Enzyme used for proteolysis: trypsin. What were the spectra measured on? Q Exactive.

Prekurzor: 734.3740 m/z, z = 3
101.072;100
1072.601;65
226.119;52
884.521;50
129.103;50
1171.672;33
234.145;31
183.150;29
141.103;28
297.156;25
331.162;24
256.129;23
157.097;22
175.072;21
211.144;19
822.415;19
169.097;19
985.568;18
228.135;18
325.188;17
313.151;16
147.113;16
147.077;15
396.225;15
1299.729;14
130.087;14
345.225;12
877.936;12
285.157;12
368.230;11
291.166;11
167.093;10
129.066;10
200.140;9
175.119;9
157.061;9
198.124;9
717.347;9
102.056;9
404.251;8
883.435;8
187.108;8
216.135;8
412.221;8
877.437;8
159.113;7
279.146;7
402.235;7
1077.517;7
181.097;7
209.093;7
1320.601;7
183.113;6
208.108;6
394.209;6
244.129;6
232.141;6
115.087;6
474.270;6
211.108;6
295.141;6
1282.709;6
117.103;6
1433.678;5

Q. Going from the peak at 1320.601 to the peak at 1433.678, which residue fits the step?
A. The gap comes to 113.077. The residue that fits is leucine or isoleucine (L/I), residue mass 113.084.

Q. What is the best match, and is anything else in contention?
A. SSVGVQPILNEH[Carbamidomethyl]TFC[Carbamidomethyl]AGLSK, probability 90%

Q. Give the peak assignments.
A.
147.113 y1
234.145 y2
404.251 y4
883.435 y8
1077.517 y9
1320.601 y11
1433.678 y12
717.347 y12²⁺
822.415 y14²⁺
175.072 b2
331.162 b4
129.103 y1-H2O
130.087 y1-NH3
216.135 y2-H2O
877.437 y15-H2O²⁺
877.936 y15-NH3²⁺
157.061 b2-H2O
256.129 b3-H2O
313.151 b4-H2O
412.221 b5-H2O
147.077 a2
226.119 internal-SVG-H2O
244.129 internal-SVG
285.157 internal-GVQ
325.188 internal-VQP
101.072 Q immonium
102.056 E immonium

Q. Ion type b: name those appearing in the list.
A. b2 and b4.

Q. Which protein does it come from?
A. Haptoglobin (LOC100067869, F6XWM5), residues 286 to 305.

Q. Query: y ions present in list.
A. y1, y2, y4, y8, y9, y11, y12 and y14.